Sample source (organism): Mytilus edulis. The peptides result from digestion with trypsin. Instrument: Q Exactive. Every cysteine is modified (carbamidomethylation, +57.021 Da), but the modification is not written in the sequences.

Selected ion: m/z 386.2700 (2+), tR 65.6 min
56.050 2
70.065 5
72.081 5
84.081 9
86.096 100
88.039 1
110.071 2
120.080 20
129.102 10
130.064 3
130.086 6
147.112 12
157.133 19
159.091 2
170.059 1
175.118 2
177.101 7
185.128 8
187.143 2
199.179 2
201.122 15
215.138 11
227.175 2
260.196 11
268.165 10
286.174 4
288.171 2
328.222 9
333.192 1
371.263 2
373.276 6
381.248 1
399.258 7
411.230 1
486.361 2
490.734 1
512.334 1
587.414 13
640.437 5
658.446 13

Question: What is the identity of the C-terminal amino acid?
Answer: It is lysine (K).

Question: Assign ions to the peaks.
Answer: {"y1": 147.112, "y2": 260.196, "y3": 373.276, "y4": 486.361, "y5": 587.414, "y6": 658.446, "b2": 185.128, "b3": 286.174, "b4": 399.258, "y1-H2O": 129.102, "y1-NH3": 130.086, "y6-H2O": 640.437, "b3-H2O": 268.165, "b4-H2O": 381.248, "a2": 157.133, "a4": 371.263, "int TL-CO": 187.143, "int LL-CO": 199.179, "int TL": 215.138, "int LL": 227.175, "int TLL": 328.222, "immonium K-NH3": 84.081, "immonium L/I": 86.096}

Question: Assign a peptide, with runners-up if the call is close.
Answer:
1. LATLLIK (high)

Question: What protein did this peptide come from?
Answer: OPA3 (MEDL_53093, A0A8S3UA12), residues 7 to 13 (not unique: other genes encoding it, 3).

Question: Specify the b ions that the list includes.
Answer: b2, b3 and b4.